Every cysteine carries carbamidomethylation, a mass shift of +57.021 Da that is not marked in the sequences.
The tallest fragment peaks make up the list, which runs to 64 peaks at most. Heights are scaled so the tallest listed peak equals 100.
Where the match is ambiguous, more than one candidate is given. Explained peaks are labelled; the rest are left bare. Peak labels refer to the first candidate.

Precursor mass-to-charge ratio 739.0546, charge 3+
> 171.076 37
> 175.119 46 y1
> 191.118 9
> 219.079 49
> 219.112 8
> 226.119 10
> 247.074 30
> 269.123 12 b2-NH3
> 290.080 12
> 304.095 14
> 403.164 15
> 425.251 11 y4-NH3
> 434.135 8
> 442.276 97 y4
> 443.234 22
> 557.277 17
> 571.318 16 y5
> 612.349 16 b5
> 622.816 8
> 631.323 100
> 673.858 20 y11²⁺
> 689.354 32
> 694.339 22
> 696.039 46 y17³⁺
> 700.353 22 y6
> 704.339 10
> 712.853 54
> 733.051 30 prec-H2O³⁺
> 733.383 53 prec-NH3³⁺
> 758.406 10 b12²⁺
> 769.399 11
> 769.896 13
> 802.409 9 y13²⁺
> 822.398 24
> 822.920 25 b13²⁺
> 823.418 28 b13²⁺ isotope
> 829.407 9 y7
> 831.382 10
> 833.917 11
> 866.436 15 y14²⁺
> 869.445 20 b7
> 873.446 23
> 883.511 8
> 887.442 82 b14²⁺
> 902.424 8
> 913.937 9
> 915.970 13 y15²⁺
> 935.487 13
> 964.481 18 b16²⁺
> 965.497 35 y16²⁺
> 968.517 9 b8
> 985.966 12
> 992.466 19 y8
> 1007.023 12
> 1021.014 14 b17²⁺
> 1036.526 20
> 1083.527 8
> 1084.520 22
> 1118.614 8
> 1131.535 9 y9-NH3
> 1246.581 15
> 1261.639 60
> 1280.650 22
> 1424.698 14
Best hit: ERVVQQEVVRYEEEPGLR, probability 99%
Modifications: none | Error: +1.2 ppm | Intensity explained: 47% | Bond coverage: 14 of 17 | From protein: Periplakin (PPL, O60437) | Neutral mass: 2214.142 Da

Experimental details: Organism of origin: Homo sapiens. Recorded for this sample: material: high-grade serous ovarian tumour tissue; clinical group: high-grade serous ovarian cancer. The digesting enzyme was trypsin. Fragmentation mode: HCD.